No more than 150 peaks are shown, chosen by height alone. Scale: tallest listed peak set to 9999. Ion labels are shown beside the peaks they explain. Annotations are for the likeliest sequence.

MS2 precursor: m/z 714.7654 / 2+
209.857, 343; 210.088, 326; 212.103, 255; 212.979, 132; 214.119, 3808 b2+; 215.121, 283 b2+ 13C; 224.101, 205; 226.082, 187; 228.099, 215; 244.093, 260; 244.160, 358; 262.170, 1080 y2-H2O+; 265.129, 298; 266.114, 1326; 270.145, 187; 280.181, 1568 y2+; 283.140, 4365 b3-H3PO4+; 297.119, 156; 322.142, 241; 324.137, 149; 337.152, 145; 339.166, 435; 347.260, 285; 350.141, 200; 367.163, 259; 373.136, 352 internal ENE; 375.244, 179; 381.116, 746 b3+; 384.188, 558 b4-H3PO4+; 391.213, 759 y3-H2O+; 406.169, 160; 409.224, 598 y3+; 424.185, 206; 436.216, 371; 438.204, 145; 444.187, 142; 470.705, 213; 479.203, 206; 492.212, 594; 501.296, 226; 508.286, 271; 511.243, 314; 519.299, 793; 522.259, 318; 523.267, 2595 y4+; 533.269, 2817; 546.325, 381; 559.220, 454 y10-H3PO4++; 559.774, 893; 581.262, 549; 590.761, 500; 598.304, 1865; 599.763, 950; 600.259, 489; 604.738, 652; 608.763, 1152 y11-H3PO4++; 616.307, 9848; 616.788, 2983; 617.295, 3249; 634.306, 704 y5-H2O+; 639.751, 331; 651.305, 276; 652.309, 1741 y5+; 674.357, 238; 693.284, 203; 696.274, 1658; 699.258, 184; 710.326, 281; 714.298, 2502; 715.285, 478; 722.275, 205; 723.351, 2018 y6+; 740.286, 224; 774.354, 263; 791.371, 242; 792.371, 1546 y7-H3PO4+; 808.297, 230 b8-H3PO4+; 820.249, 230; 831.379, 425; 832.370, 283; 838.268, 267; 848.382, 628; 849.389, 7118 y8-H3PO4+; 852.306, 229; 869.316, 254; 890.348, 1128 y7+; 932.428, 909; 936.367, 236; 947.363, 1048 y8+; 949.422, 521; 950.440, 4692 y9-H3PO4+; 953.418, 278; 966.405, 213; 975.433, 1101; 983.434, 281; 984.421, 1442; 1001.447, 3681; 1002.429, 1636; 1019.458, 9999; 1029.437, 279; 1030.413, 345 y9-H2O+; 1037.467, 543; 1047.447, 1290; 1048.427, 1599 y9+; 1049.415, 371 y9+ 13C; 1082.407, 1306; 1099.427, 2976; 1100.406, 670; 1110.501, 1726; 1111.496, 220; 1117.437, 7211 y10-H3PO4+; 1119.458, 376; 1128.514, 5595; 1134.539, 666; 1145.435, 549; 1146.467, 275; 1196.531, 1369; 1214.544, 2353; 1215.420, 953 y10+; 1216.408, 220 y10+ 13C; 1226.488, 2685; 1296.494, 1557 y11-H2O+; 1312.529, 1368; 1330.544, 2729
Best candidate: NVS(ph)TGS(ph)AENEEK(+4)
Match confidence: secure
Could also be: none close
Modified residues: phosphorylation on S3, phosphorylation on S6 and a SILAC label on K12; Molecular formula: C49H79[2H]4N15O30P2; Calculated monoisotopic mass: 1427.5157 Da; Intensity explained: 36%; Cleavages seen: 9 of 11; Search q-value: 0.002; From protein: C-Jun-amino-terminal kinase-interacting protein 4 (SPAG9, O60271); Residues: 327-338; Taxon: Homo sapiens; Precursor neutral mass: 1427.516 Da

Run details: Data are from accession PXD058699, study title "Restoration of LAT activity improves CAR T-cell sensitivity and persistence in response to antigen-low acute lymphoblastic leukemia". Sample origin: Homo sapiens. The peptides result from digestion with trypsin. Mass spectrometer: Q Exactive HF-X. Where isotope peaks gave a fragment's charge, it was converted to its singly charged m/z.